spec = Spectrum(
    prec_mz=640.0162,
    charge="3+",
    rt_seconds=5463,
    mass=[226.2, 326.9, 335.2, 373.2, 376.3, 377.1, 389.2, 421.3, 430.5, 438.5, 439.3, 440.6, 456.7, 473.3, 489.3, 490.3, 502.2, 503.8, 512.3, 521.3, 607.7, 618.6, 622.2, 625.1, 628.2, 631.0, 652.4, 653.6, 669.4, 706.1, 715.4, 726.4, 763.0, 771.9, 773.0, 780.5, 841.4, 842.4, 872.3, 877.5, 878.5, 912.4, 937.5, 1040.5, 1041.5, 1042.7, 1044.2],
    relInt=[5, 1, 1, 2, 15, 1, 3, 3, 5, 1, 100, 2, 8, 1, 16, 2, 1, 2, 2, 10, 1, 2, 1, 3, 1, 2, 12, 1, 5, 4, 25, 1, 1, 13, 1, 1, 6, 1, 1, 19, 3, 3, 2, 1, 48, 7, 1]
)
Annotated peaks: 376.3 [y1]; 377.1 [y1 isotope]; 421.3 [b6 2+]; 439.3 [y5 2+]; 456.7 [b7 2+]; 489.3 [y2]; 490.3 [y2 isotope]; 521.3 [b8 2+]; 652.4 [y3]; 653.6 [y3 isotope]; 669.4 [b4]; 715.4 [b11 2+]; 771.9 [b12 2+ or y12-H2O 2+]; 841.4 [b6]; 842.4 [b6 isotope]; 877.5 [y5]; 878.5 [y5 isotope]; 912.4 [b7]; 1041.5 [b8]; 1042.7 [b8 isotope]
Proposed peptide: (+229.16)-QDPVGDAEPQYLK(+229.16)
How sure: confident
Elemental formula: C80[13C]8H138N18[15N]2O27 | Calculated mass: 1917.0249 Da | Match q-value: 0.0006 | Protein's organism: Paratrimastix pyriformis | Residues whose order the peaks leave open: Q1-V4, G5-D6, P9-Q10

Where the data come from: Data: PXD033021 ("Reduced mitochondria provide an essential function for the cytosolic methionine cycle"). The material is from Paratrimastix pyriformis. Sample conditions: material: cells; tmt channels: differential centrifugation subcellular fractions (LOPIT). Digested with trypsin. The instrument was Orbitrap Fusion, and the fragmentation method was CID. Fragment tolerance: 0.5 m/z.